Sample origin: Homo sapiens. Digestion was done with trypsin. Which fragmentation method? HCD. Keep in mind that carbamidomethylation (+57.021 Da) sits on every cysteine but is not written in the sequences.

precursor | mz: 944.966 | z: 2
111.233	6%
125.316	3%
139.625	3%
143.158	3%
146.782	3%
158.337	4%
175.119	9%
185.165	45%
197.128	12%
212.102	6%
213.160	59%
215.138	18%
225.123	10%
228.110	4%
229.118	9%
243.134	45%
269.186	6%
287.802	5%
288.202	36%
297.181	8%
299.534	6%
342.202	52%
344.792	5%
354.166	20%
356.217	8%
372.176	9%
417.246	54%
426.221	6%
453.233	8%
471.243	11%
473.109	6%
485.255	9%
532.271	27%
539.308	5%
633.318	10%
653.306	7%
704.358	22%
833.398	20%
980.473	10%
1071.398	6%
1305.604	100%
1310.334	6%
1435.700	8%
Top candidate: VLELEPNNFEATN(+0.98)ELR (confidence 98%)
Modifications: deamidation on N13
Chemical formula: C82H129N21O30
Theoretical neutral mass: 1887.9214 Da
Intensity explained: 80%
Neutral mass: 1887.917 Da
Matched peaks:
111.233	6% (n/a)
125.316	3% (n/a)
139.625	3% (n/a)
143.158	3% (n/a)
146.782	3% (n/a)
158.337	4% (n/a)
175.119	9% (y1)
185.165	45% (a2)
197.128	12% (n/a)
212.102	6% (int. PN)
213.160	59% (b2)
215.138	18% (int. LE-CO)
225.123	10% (int. LE-H2O)
228.110	4% (n/a)
229.118	9% (n/a)
243.134	45% (int. LE)
269.186	6% (n/a)
287.802	5% (n/a)
288.202	36% (y2)
297.181	8% (n/a)
299.534	6% (n/a)
342.202	52% (b3)
344.792	5% (n/a)
354.166	20% (int. ELE-H2O)
356.217	8% (int. LEL)
372.176	9% (int. ELE)
417.246	54% (y3)
426.221	6% (n/a)
453.233	8% (n/a)
471.243	11% (n/a)
473.109	6% (n/a)
485.255	9% (n/a)
532.271	27% (y4)
539.308	5% (n/a)
633.318	10% (y5)
653.306	7% (y11(2+))
704.358	22% (y6)
833.398	20% (y7)
980.473	10% (y8)
1071.398	6% (n/a)
1305.604	100% (y11)
1310.334	6% (n/a)
1435.700	8% (n/a)